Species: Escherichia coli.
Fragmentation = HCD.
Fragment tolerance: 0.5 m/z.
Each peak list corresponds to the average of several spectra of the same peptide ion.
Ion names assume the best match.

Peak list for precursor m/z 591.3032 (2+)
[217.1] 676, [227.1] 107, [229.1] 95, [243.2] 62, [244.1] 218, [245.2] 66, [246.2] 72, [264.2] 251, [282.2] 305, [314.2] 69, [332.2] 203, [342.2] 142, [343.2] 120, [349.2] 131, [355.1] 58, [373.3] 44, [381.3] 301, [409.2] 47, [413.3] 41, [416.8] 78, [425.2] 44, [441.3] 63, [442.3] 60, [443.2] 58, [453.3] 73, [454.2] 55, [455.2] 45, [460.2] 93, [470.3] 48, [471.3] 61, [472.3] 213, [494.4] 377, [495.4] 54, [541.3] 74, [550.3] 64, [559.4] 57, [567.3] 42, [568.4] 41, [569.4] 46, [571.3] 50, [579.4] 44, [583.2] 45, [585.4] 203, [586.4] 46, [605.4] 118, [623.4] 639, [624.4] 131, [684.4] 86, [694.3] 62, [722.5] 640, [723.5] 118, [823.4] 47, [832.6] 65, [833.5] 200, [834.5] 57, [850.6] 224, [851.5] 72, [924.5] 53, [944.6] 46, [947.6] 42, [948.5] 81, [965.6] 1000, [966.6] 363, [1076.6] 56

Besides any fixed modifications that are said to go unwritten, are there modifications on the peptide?
Yes - a heavy SILAC label on L7.

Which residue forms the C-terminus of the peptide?
That is lysine (K).

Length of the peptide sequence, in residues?
10 amino acid residues.

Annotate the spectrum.
494.4  y4
623.4  y5 +E
722.5  y6 +V
850.6  y7 +Q
965.6  y8 +D
217.1  b2 +SE
332.2  b3 +D
460.2  b4 +Q
559.4  b5 +V
605.4  y5-H2O
832.6  y7-H2O
833.5  y7-NH3
947.6  y8-H2O
948.5  y8-NH3
1076.6  y9-H2O
314.2  b3-H2O
541.3  b5-H2O
495.4  y4 13C
624.4  y5 13C
723.5  y6 13C
834.5  y7-NH3 13C
851.5  y7 13C
966.6  y8 13C

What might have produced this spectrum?
SEDQVEL[Label:13C(6)]VEK
Match probability: 0.99

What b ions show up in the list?
b2, b3, b4 and b5.

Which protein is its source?
Aconitate hydratase A (acnA, P25516), residues 333 to 342.

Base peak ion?
m/z 965.6 is labelled y8, which refers to the last 8 residues (DQVELVEK), charge 1+.